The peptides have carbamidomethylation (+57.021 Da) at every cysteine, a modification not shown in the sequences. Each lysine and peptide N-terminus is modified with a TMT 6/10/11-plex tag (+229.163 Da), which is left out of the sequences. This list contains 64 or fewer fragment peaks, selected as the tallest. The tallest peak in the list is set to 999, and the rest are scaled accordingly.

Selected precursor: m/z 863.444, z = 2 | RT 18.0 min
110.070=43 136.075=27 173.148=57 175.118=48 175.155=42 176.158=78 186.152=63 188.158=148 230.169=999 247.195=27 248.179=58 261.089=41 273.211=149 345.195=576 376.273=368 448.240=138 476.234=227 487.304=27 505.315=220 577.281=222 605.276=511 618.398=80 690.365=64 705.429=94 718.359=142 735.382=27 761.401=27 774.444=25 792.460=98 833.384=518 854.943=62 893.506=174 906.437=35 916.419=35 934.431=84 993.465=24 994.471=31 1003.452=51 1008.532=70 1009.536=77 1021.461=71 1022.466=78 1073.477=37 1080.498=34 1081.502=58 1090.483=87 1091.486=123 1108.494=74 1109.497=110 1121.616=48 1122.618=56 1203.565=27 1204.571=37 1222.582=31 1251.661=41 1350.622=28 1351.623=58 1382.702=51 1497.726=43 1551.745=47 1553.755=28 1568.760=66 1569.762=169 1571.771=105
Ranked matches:
#1 DMELDTSSIEK: confident
Mods: only the fixed ones | Calculated mass: 1724.8908 Da | Explained intensity: 75% | Cleavages seen: 10 of 10 | Measured neutral mass: 1724.873 Da | Order not shown by the fragments: none
Assignments: 376.273 -> y1, 505.315 -> y2, 618.398 -> y3, 705.429 -> y4, 792.460 -> y5, 893.506 -> y6, 1008.532 -> y7, 1121.616 -> y8, 345.195 -> b1, 476.234 -> b2, 605.276 -> b3, 718.359 -> b4, 833.384 -> b5, 934.431 -> b6, 1021.461 -> b7, 1108.494 -> b8, 1350.622 -> b10, 487.304 -> y2-H2O, 774.444 -> y5-H2O, 916.419 -> b6-H2O, 1003.452 -> b7-H2O, 1090.483 -> b8-H2O, 1203.565 -> b9-H2O, 448.240 -> a2, 577.281 -> a3, 690.365 -> a4, 906.437 -> a6, 993.465 -> a7, 1080.498 -> a8, 261.089 -> int ME, 230.169 -> cleaved tag, 1009.536 -> y7 13C, 1022.466 -> b7 13C, 1122.618 -> y8 13C, 1204.571 -> b9-H2O 13C

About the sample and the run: The protease used was trypsin. Which fragmentation method? HCD.